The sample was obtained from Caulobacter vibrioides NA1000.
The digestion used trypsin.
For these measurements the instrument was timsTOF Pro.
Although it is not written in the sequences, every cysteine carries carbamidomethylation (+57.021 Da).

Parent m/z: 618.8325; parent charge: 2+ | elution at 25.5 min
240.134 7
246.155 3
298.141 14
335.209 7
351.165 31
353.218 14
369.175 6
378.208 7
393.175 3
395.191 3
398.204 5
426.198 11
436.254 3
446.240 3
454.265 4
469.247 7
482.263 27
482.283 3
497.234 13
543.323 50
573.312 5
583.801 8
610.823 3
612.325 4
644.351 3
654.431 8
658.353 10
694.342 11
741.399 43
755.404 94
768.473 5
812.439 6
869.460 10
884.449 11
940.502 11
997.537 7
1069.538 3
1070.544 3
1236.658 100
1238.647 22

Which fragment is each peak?
246.155 y2
543.323 y5
658.353 y6
755.404 y7
378.208 y7(2+)
884.449 y8
997.537 y9
240.134 b2
353.218 b3
482.263 b4
694.342 b6
335.209 b3-18
454.265 a4
1236.658 precursor

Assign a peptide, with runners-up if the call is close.
(-17.03)-QKIEPDPTVAR, probability 0.99

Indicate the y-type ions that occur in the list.
y2, y5, y6, y7, y8 and y9.

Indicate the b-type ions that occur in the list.
b2, b3, b4 and b6.